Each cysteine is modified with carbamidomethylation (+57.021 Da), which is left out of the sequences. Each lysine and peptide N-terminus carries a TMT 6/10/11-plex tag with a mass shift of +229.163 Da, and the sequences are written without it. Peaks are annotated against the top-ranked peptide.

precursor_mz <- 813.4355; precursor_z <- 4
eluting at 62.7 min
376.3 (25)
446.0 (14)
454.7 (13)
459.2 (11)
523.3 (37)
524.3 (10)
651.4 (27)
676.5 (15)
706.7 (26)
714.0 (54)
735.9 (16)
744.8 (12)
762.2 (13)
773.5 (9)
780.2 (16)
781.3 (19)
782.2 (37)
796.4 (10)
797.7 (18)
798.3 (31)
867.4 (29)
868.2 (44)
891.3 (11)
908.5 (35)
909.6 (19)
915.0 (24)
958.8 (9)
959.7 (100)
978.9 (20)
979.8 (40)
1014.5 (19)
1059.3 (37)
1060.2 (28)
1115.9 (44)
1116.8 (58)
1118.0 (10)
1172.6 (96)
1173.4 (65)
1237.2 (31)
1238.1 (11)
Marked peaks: 376.3 is y1, 523.3 is y2, 651.4 is y3, 908.5 is y5, 454.7 is y5^2+, 735.9 is b11^2+, 915.0 is b14^2+, 978.9 is b15^2+, 1059.3 is b16^2+, 1115.9 is b17^2+, 1172.6 is b18^2+, 891.3 is y12^2+ or y5-NH3, 524.3 is y2 isotope, 909.6 is y5 isotope
Call: VTQILQSPAFREDLECLIQEQM[Oxidation]K
Estimated confidence: 90%
Other contenders: none
Mods: oxidation on M22; Formula: C136[13C]8H238N34[15N]2O44S2; Calculated mass: 3249.7143 Da; Precursor error: -0.4 ppm; Backbone bonds with an ion: 9 of 22; Species: Homo sapiens; Precursor neutral mass: 3249.713 Da

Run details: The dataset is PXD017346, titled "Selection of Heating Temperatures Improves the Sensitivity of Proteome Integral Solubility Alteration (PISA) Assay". The sample was prepared from Homo sapiens. The enzyme used for digestion was trypsin. MS instrument: Orbitrap Fusion | fragmentation: CID. The fragment scans are low resolution (about ±0.5 m/z).